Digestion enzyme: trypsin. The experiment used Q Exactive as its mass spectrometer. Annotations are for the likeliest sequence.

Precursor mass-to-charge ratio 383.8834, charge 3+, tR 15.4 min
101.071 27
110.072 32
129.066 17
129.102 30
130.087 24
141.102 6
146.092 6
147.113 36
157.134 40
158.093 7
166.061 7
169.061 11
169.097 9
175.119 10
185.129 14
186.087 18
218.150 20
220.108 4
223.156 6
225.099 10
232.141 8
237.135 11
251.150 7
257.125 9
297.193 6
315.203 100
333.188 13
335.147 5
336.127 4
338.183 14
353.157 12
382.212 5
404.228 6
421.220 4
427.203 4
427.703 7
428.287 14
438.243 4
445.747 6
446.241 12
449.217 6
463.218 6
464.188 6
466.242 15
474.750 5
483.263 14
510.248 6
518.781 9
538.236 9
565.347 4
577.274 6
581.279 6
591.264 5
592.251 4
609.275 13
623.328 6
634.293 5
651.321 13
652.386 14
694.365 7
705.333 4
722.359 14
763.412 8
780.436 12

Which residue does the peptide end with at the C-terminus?
K, lysine.

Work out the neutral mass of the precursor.
Result 1148.628 Da; calc: (m/z − 1.00728) × 3.

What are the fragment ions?
- 147.113: y1
- 218.150: y2
- 315.203: y3
- 428.287: y4
- 565.347: y5
- 780.436: y7
- 483.263: y9²⁺
- 518.781: y10²⁺
- 185.129: b2
- 722.359: b7
- 129.102: y1-H2O
- 130.087: y1-NH3
- 297.193: y3-H2O
- 763.412: y7-NH3
- 382.212: y7-NH3²⁺
- 445.747: y8-H2O²⁺
- 446.241: y8-NH3²⁺
- 474.750: y9-NH3²⁺
- 705.333: b7-NH3
- 157.134: a2
- 694.365: a7
- 129.066: internal-AG
- 141.102: internal-PA-CO
- 158.093: internal-GQ-CO
- 169.097: internal-PA
- 186.087: internal-GQ
- 223.156: internal-HI-CO
- 225.099: internal-SH
- 251.150: internal-HI
- 257.125: internal-QQ
- 335.147: internal-QSH-H2O
- 338.183: internal-SHI
- 353.157: internal-QSH
- 466.242: internal-QSHI
- 101.071: imm(Q)
- 110.072: imm(H)

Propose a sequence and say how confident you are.
LAGQQSHIPAK
Probability correct: 99%

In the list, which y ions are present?
y1, y2, y3, y4, y5, y7, y9 and y10.

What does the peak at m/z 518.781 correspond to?
Identity of m/z 518.781: y10²⁺ - the last 10 residues (AGQQSHIPAK), charge 2+.

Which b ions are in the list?
b2 and b7.